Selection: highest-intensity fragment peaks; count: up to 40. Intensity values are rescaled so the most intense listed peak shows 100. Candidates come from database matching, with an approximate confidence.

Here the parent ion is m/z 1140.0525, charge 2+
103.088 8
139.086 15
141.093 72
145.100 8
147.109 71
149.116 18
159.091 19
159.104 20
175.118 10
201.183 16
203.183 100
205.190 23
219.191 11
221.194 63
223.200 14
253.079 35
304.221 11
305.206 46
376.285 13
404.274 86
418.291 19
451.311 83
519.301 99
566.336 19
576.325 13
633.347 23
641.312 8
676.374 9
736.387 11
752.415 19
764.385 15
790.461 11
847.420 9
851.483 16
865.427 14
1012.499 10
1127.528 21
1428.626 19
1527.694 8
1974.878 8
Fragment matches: 451.311 is y1+ | 566.336 is y2+ | 752.415 is y3+ | 851.483 is y4+ | 404.274 is b1+ | 519.301 is b2+ | 576.325 is b3+ | 633.347 is b4+ | 764.385 is b5+ | 865.427 is b6+ | 1012.499 is b7+ | 1127.528 is b8+ | 1428.626 is b11+ | 1527.694 is b12+ | 847.420 is b6-H2O+ | 376.285 is a1+ | 736.387 is a5+ | 159.091 is imm W
Interpretation: [iTRAQ8plex]-VDGGMTFDEGDVWDK[iTRAQ8plex]
Probability: 0.99
Mods: an iTRAQ 8-plex tag on the N-terminus and an iTRAQ 8-plex tag on K15
Molecular formula: C86[13C]14H151N23[15N]2O33S
Precursor mass error: -5.8 ppm
Bond coverage: 12 of 14
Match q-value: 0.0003
Protein match: Peptidase M60 domain-containing protein (C7M84_018882, A0A423SG64)
Taxon: Penaeus vannamei
Neutral mass: 2278.090 Da
Order not fixed by the main ion series: E9-D11

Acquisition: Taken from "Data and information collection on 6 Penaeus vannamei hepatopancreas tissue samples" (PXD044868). This sample is of Penaeus vannamei origin. Conditions of this sample: material: hepatopancreas; treatment: white spot syndrome virus infection; time: 12 h post infection. Protease for the digest: trypsin. The experiment used Q Exactive HF as its mass spectrometer.